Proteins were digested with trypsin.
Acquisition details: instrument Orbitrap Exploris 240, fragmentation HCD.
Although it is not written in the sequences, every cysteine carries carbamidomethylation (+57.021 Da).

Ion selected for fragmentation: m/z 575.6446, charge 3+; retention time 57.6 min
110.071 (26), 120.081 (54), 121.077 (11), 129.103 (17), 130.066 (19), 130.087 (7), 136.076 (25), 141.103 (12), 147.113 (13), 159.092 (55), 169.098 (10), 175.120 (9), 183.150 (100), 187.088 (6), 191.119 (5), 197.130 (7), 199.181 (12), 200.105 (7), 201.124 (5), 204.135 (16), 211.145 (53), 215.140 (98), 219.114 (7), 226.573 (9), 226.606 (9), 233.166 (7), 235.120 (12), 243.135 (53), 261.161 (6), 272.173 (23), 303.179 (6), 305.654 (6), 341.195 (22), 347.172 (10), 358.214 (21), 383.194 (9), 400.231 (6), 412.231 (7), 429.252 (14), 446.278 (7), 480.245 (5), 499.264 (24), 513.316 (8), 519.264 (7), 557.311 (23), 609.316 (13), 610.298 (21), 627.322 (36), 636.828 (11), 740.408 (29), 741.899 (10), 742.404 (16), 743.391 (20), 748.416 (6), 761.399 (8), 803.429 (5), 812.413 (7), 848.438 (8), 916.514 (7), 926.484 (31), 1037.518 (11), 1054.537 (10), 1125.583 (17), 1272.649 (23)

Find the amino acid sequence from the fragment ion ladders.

Since the precursor at m/z 575.6446 has charge 3+, its neutral mass is 1723.912 Da.

Here is the y series, read from the C-terminus and starting from water plus a proton (19.018):
y1 147.113: +128.095 = K
y2 204.135: +57.022 = G
y3 341.195: +137.060 = H
y4 412.231: +71.036 = A
y5 499.264: +87.033 = S
y6 627.322: +128.058 = Q
y7 740.408: +113.086 = L/I
y8 926.484: +186.076 = W
y9 1054.537: +128.053 = Q
y10 1125.583: +71.046 = A
y11 1272.649: +147.066 = F
Interval from the last y ion to the full peptide (MH+): 452.27 = a gap of unknown composition

Partial sequence: (452.27 Da)FAQWLQSAHGK. L stands for leucine or isoleucine, which have the same mass.

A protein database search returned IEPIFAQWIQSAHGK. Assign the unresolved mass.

The gap of 452.27 is IEPI, calculated 452.263.
Whole peptide: calculated 1723.905 Da, measured 1723.912.

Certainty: very high, 99%
Fragment assignments:
110.071	immonium H
120.081	immonium F
129.103	y1-18
130.087	y1-17
147.113	y1
159.092	immonium W
183.150	int PI-28
191.119	int FA-28
200.105	int AQ
204.135	y2
211.145	int PI
215.140	a2
219.114	int FA
233.166	int IF-28
243.135	b2
261.161	int IF
305.654	y6-17(2+)
341.195	y3
347.172	int FAQ
358.214	int PIF
412.231	y4
429.252	int PIFA
499.264	y5
519.264	y9-17(2+)
557.311	int PIFAQ
609.316	y6-18
610.298	y6-17
627.322	y6
636.828	y11(2+)
740.408	y7
741.899	y13(2+)
742.404	y13(2+)+i
743.391	int PIFAQW
761.399	b13(2+)
926.484	y8
1037.518	y9-17
1054.537	y9
1125.583	y10
1272.649	y11